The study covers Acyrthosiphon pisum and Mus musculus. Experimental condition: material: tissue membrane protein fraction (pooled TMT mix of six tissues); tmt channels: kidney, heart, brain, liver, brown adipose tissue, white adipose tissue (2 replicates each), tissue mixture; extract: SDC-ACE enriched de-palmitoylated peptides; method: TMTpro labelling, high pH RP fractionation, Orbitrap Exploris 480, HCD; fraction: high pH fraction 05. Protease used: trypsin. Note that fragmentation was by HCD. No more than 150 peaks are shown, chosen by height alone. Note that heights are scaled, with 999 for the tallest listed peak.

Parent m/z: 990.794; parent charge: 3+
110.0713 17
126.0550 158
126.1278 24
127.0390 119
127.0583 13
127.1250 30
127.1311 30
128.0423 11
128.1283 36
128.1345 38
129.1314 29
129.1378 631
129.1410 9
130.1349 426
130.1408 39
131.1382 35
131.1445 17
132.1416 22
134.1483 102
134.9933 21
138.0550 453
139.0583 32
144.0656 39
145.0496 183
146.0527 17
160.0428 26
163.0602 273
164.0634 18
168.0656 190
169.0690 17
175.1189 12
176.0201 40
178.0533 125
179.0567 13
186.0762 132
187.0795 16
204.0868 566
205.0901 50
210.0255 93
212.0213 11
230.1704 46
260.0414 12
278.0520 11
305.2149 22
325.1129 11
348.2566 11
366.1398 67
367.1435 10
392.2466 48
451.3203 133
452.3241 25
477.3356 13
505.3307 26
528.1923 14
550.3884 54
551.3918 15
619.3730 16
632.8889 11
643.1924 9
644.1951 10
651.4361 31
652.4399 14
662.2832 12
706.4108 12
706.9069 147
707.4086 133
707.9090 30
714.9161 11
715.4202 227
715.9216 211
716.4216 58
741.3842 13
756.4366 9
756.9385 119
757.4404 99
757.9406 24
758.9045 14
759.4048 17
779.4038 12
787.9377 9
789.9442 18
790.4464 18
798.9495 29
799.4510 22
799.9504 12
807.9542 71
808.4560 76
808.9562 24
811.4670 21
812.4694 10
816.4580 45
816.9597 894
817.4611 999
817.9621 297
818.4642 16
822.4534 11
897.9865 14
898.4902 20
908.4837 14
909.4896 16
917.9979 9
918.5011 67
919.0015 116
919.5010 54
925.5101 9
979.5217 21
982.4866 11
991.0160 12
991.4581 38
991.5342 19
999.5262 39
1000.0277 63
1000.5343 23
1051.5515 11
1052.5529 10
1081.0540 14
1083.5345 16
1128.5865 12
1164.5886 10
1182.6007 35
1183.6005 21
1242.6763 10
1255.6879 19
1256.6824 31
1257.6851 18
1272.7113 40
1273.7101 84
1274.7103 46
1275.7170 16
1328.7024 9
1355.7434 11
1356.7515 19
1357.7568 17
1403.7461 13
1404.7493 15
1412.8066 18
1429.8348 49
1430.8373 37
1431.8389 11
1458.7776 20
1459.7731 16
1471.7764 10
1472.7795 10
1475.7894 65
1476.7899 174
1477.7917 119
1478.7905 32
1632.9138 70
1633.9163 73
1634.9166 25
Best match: [TMTpro]-SLN[Glycan:HexNAc2Hex7]C[Carbamidomethyl]TVK[TMTpro]
Confidence: 90%
Could also be: -
Monoisotopic mass: 2969.3541 Da; Share of listed intensity explained: 67%
Peak assignments: y1 = 451.3203, y2 = 550.3884, y3 = 651.4361, y4 = 811.4670, b1 = 392.2466, b2 = 505.3307, b3 = 619.3730, b4 = 779.4038, b6 = 979.5217, y5-NH3 = 908.4837, a2 = 477.3356, HexNAc fragment oxonium = 138.0550, HexNAc fragment oxonium = 144.0656, HexNAc-2H2O oxonium = 168.0656, HexNAc-H2O oxonium = 186.0762, HexNAc oxonium = 204.0868, HexHexNAc oxonium = 366.1398, Hex2HexNAc oxonium = 528.1923, Y0²⁺ = 715.4202, Y1²⁺ = 816.9597, Y2²⁺ = 918.5011, Y3²⁺ = 999.5262, Y0 = 1429.8348, Y1 = 1632.9138, intact tag = 305.2149, reporter ion = 126.1278, reporter ion = 127.1250, reporter ion = 127.1311, reporter ion = 128.1283, reporter ion = 128.1345, reporter ion = 129.1314, reporter ion = 129.1378, reporter ion = 129.1410, reporter ion = 130.1349, reporter ion = 130.1408, reporter ion = 131.1382, reporter ion = 131.1445, reporter ion = 132.1416, reporter ion = 134.1483, HexNAc fragment oxonium M+1 = 139.0583, HexNAc-2H2O oxonium M+1 = 169.0690, HexNAc-H2O oxonium M+1 = 187.0795, HexNAc oxonium M+1 = 205.0901, HexHexNAc oxonium M+1 = 367.1435, y1 M+1 = 452.3241, y2 M+1 = 551.3918, y3 M+1 = 652.4399, Y0²⁺ M+1 = 715.9216, Y0²⁺ M+2 = 716.4216, y4 M+1 = 812.4694, Y1²⁺ M+1 = 817.4611, Y1²⁺ M+2 = 817.9621, Y1²⁺ M+3 = 818.4642, y5-NH3 M+1 = 909.4896, Y2²⁺ M+1 = 919.0015, Y2²⁺ M+2 = 919.5010, Y3²⁺ M+1 = 1000.0277, Y3²⁺ M+2 = 1000.5343, Y0 M+1 = 1430.8373, Y0 M+2 = 1431.8389, Y1 M+1 = 1633.9163, Y1 M+2 = 1634.9166